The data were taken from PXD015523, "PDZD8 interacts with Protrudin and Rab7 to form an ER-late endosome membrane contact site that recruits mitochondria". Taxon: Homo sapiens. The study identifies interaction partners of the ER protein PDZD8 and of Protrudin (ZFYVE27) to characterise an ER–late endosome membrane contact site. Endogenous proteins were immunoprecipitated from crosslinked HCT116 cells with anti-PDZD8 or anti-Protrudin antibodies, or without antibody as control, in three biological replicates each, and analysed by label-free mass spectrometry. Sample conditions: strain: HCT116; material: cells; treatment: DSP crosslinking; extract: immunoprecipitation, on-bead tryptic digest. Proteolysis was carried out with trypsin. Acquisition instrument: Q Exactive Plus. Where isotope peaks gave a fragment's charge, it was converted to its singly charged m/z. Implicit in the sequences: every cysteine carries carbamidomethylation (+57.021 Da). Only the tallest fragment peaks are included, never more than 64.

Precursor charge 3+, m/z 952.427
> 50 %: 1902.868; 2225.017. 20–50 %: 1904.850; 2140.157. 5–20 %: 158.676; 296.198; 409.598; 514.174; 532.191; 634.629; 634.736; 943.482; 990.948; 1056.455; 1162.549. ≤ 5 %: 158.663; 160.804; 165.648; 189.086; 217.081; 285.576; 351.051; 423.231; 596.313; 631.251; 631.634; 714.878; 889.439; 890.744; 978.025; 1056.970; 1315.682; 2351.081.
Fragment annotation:
y19++ 990.948
y20++ 1056.455
y21 2225.017
y22++ 1162.549
b2 217.081
b5 532.191
b6 631.251
b5-H2O 514.174
a2 189.086
Best hit: TDEDAVLMDGMTESDTASVNENGLGKR [weak, 60%]; none of these [weak, 40%]
Neutral mass: 2854.259 Da